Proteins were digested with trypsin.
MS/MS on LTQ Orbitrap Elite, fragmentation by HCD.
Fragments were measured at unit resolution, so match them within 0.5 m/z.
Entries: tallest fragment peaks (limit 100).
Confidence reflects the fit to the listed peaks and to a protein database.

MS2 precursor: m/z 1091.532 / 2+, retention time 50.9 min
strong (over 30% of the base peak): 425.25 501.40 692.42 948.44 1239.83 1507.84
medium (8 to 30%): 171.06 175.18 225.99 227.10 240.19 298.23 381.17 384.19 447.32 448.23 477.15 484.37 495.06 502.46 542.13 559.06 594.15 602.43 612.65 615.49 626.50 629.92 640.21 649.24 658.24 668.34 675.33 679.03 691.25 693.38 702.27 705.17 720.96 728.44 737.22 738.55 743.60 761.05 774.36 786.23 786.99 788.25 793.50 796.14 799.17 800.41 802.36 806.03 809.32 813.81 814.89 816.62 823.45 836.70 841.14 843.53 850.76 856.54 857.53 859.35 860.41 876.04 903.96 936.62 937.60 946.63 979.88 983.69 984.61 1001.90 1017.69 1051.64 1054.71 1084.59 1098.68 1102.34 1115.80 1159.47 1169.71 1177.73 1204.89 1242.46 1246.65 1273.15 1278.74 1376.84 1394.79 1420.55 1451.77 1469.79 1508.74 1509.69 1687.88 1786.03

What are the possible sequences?
GLVQNYGGDLNDLMPAVYSR 99%

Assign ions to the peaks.
171.06 -> b2, 175.18 -> y1, 425.25 -> y3, 484.37 -> a5, 675.33 -> b6, 692.42 -> y6, 693.38 -> y6 iso1, 823.45 -> y7, 936.62 -> y8, 1017.69 -> b10, 1051.64 -> y9, 1246.65 -> b12, 1278.74 -> y11, 1507.84 -> y14, 1508.74 -> y14 iso1